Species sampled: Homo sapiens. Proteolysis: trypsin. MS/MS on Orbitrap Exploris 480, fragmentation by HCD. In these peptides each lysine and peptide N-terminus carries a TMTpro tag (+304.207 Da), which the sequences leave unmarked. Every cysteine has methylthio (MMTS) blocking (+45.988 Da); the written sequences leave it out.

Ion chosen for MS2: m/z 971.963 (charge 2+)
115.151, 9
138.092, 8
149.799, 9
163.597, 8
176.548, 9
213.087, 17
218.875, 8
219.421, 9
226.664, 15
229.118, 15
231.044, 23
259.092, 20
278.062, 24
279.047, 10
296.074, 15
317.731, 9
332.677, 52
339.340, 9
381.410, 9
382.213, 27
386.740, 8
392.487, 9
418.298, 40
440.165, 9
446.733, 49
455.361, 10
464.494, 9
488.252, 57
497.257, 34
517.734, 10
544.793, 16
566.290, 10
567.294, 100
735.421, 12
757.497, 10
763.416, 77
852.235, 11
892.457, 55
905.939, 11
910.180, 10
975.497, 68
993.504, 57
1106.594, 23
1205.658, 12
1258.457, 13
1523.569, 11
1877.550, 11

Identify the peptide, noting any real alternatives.
1) ICPVETLVEEAIQC	confident, 99%

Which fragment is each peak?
[(296.074, "y2"), (418.298, "b1"), (567.294, "b2"), (763.416, "b4"), (892.457, "b5"), (993.504, "b6"), (1106.594, "b7"), (1205.658, "b8"), (278.062, "y2-H2O"), (279.047, "y2-NH3"), (975.497, "b6-H2O"), (735.421, "a4"), (229.118, "internal VE"), (259.092, "internal EE")]

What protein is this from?
Enoyl-CoA hydratase, mitochondrial (ECHS1, P30084), residues 212 to 225.

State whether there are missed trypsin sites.
Zero missed sites.

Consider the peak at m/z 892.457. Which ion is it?
For m/z 892.457, the assignment is b5: the first 5 residues (ICPVE), charge 1+.